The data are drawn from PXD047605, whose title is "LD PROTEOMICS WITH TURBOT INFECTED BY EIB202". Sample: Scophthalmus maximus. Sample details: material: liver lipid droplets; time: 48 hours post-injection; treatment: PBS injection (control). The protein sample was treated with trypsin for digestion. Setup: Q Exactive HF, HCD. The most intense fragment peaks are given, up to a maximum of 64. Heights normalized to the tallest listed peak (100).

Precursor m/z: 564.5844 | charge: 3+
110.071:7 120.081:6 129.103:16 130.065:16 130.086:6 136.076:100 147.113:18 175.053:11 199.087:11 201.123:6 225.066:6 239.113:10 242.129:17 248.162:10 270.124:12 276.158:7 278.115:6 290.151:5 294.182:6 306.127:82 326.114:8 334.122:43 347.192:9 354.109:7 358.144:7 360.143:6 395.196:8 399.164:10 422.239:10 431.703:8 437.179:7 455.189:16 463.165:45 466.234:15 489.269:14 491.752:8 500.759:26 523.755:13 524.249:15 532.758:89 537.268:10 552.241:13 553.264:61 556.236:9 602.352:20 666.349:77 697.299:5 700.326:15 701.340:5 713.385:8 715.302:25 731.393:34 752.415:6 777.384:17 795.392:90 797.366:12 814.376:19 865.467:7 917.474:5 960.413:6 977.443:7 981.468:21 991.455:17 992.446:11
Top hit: THSEPYYNYDGAFK
Match confidence: confident, 99%
Could also be: nothing close
Precursor error: +3.0 ppm; Share of listed intensity explained: 26%; Backbone bonds with an ion: 10 of 13
Explained peaks:
110.071 7 imm. H
120.081 6 imm. F
129.103 16 y1-H2O
130.065 16 ?
130.086 6 y1-NH3
136.076 100 imm. Y
147.113 18 y1
175.053 11 ?
199.087 11 ?
201.123 6 ?
225.066 6 ?
239.113 10 b2
242.129 17 ?
248.162 10 ?
270.124 12 ?
276.158 7 ?
278.115 6 ?
290.151 5 ?
294.182 6 y2
306.127 82 ?
326.114 8 ?
334.122 43 ?
347.192 9 ?
354.109 7 ?
358.144 7 ?
360.143 6 ?
395.196 8 ?
399.164 10 ?
422.239 10 y4
431.703 8 ?
437.179 7 b4-H2O
455.189 16 b4
463.165 45 ?
466.234 15 ?
489.269 14 ?
491.752 8 ?
500.759 26 ?
523.755 13 ?
524.249 15 a5
532.758 89 ?
537.268 10 y5
552.241 13 b5
553.264 61 ?
556.236 9 ?
602.352 20 ?
666.349 77 ?
697.299 5 b6-H2O
700.326 15 y6
701.340 5 ?
713.385 8 ?
715.302 25 b6
731.393 34 ?
752.415 6 ?
777.384 17 ?
795.392 90 ?
797.366 12 ?
814.376 19 y7
865.467 7 ?
917.474 5 ?
960.413 6 y8-NH3
977.443 7 y8
981.468 21 ?
991.455 17 ?
992.446 11 ?
Probably mixed in: M[+15.9949]WELSAM[+15.9949]TK/2 at m/z 564.76, with y2 = 248.162; b2 = 334.122; y3 = 395.196; b3 = 463.165; y4 = 466.234; y5 = 553.264; y6 = 666.349; y7 = 795.392; y8 = 981.468